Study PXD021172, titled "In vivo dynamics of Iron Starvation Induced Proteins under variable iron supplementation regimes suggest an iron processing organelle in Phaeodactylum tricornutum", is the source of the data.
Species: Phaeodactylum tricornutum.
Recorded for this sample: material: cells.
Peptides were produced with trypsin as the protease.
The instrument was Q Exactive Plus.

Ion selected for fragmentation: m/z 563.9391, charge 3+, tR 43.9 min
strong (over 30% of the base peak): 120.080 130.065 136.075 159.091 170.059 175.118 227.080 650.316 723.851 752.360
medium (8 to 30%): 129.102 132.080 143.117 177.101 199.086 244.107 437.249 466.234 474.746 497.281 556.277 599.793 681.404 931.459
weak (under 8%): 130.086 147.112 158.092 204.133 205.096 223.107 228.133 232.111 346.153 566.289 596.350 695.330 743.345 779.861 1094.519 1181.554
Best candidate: WGFTSYPREEYVR
P(correct): 99%
PTMs: none; Calculated monoisotopic mass: 1688.7947 Da; Organism: Phaeodactylum tricornutum; Residues whose order the peaks leave open: P7-R8, Y11-V12
Peak identities: 175.118 y1 | 437.249 y3 | 566.289 y4 | 695.330 y5 | 474.746 y7²⁺ | 556.277 y8²⁺ | 599.793 y9²⁺ | 650.316 y10²⁺ | 723.851 y11²⁺ | 752.360 y12²⁺ | 244.107 b2 | 158.092 y1-NH3 | 931.459 y7-NH3 | 466.234 y7-NH3²⁺ | 1094.519 y8-NH3 | 1181.554 y9-NH3 | 177.101 int(GF-CO) | 205.096 int(GF) | 120.080 imm. F | 136.075 imm. Y | 159.091 imm. W